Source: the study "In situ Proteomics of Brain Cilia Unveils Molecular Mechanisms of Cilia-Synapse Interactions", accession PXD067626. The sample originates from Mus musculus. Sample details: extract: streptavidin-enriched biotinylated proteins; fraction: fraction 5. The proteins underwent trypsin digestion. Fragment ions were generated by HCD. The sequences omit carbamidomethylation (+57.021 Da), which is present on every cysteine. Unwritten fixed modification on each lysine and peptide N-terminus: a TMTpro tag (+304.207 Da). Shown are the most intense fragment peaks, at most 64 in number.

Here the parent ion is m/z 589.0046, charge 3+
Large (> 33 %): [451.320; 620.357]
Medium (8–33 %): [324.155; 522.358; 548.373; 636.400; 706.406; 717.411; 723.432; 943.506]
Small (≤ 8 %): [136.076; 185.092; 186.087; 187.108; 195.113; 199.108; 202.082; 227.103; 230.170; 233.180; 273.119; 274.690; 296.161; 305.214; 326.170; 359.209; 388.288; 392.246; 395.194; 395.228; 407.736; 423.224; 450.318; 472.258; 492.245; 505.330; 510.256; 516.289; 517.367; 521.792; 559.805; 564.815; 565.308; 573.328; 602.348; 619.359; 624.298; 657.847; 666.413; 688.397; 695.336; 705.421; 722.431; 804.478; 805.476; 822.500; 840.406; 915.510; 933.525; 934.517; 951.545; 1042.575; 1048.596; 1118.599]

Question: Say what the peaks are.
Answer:
m/z 451.320: y1
m/z 522.358: y2
m/z 636.400: y3
m/z 723.432: y4
m/z 822.500: y5
m/z 951.545: y6
m/z 1048.596: y7
m/z 573.328: y8 2+
m/z 392.246: b1
m/z 505.330: b2
m/z 620.357: b3
m/z 717.411: b4
m/z 943.506: b6
m/z 1042.575: b7
m/z 705.421: y4-H2O
m/z 706.406: y4-NH3
m/z 805.476: y5-NH3
m/z 933.525: y6-H2O
m/z 934.517: y6-NH3
m/z 516.289: y7-NH3 2+
m/z 564.815: y8-NH3 2+
m/z 602.348: b3-H2O
m/z 915.510: a6
m/z 186.087: internal NA
m/z 187.108: internal VS
m/z 195.113: internal PP
m/z 199.108: internal PE-CO
m/z 202.082: internal SN
m/z 227.103: internal PE
m/z 273.119: internal SNA
m/z 324.155: internal PPE
m/z 326.170: internal LDP
m/z 423.224: internal LDPP
m/z 510.256: internal PPEVS
m/z 624.298: internal PPEVSN
m/z 305.214: intact tag

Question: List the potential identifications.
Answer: SLDPPEVSNAK [near certain]

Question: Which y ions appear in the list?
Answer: y1, y2, y3, y4, y5, y6, y7 and y8.

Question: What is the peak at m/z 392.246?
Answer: The ion observed at m/z 392.246 is b1. It represents the first residue (S), charge 1+.